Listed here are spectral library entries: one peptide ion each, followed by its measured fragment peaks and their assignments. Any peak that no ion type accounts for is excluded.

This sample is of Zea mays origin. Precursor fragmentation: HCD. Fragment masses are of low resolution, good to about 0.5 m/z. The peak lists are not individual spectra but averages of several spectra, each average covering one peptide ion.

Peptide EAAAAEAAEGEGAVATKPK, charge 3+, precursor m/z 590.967
129.07:553 <y1-H2O>
147.21:340 <y1>
173.08:604 <a2>
183.11:236 <b2-H2O>
201.09:695 <b2>
226.20:439 <y2-H2O>
244.15:572 <y2 or a3>
254.11:444 <b3-H2O>
272.20:660 <b3>
325.23:653 <b4-H2O>
343.22:231 <b4>
372.30:360 <y3>
396.26:262 <b5-H2O>
398.90:158 <b9-H2O 2+>
414.30:220 <b5>
473.31:244 <y4>
479.37:158 <y10 2+>
525.29:208 <b6-H2O>
544.38:658 <y5>
545.37:149 <y5 isotope>
579.45:359 <y12 2+>
614.66:572 <b14 2+ or y13 2+>
643.48:354 <y6>
670.49:238 <y14-H2O 2+>
679.57:579 <y14 2+>
715.01:1000 <y15 2+>
750.55:312 <y16 2+>
771.52:688 <y8>
772.52:164 <y8 isotope>
786.19:260 <y17 2+>
900.58:245 <y9>
957.57:788 <y10>
958.62:218 <y10 isotope>
1086.67:337 <y11>
1157.64:321 <y12>
1228.74:157 <y13>
Assignment confidence: 99%

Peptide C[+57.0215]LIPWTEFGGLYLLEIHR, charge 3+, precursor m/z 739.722
667.50:627 <y5>
668.49:191 <y5 isotope>
780.58:543 <y6>
867.78:126 <y14 2+>
907.29:261 <y15-H2O 2+>
943.65:728 <y7>
944.66:302 <y7 isotope>
972.76:123 <y16 2+>
1113.75:377 <y9>
1114.76:169 <y9 isotope>
1170.74:1000 <y10>
1171.74:468 <y10 isotope>
1317.82:667 <y11>
1318.83:378 <y11 isotope>
1547.96:693 <y13>
1548.94:433 <y13 isotope>
Assignment confidence: 99%